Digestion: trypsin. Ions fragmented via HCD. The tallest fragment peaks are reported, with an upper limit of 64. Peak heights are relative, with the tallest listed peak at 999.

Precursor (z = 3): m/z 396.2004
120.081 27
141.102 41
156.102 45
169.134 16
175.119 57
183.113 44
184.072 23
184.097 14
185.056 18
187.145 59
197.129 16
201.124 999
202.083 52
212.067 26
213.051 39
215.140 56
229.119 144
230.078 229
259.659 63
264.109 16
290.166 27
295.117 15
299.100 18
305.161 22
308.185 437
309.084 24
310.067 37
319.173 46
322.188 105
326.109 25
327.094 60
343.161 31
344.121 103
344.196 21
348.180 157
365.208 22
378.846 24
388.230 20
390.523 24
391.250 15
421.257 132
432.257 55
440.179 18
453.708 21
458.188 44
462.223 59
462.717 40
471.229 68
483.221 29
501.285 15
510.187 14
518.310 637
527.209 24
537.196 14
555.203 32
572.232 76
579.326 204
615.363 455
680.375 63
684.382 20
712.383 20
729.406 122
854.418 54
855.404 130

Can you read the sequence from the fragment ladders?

A neutral mass of 1185.579 Da follows from the precursor at m/z 396.2004 with charge 3+.

Starting from water plus a proton (19.018), the y series reads from the C-terminus:
y1 175.119: +156.101 = R
y2 322.188: +147.069 = F
y3 421.257: +99.069 = V
y4 518.310: +97.053 = P
y5 615.363: +97.053 = P
y6 729.406: +114.043 = N
Remainder from the last y ion to MH+: 457.18 = residues not identified by this step

b ladder, read from the N-terminal end, beginning with a proton (1.007):
b2 229.119: +228.112 = a gap consistent with D + L/I, or E + V, or M + P
b3 343.161: +114.042 = N
b4 458.188: +115.027 = D
b5 572.232: +114.044 = N

Putting the steps together: {228.112}NDNPPVFR. This is not a full sequence.

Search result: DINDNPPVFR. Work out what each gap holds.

Gap 228.112 -> DI (228.111)
Peptide mass: 1185.578 Da (calculated).

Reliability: 99%
Fragment matches: 120.081 (Imm-F), 169.134 (internal PV-CO), 175.119 (y1), 197.129 (internal PV), 201.124 (a2), 202.083 (internal ND-CO), 229.119 (b2), 230.078 (internal ND), 259.659 (y4^2), 305.161 (y2-NH3), 308.185 (y5^2), 322.188 (y2), 343.161 (b3), 344.121 (internal NDN), 344.196 (internal PVF), 365.208 (y6^2), 390.523 (p-NH3^3), 421.257 (y3), 440.179 (b4-H2O), 458.188 (b4), 471.229 (y8-NH3^2), 501.285 (y4-NH3), 518.310 (y4), 555.203 (b5-NH3), 572.232 (b5), 615.363 (y5), 712.383 (y6-NH3), 729.406 (y6)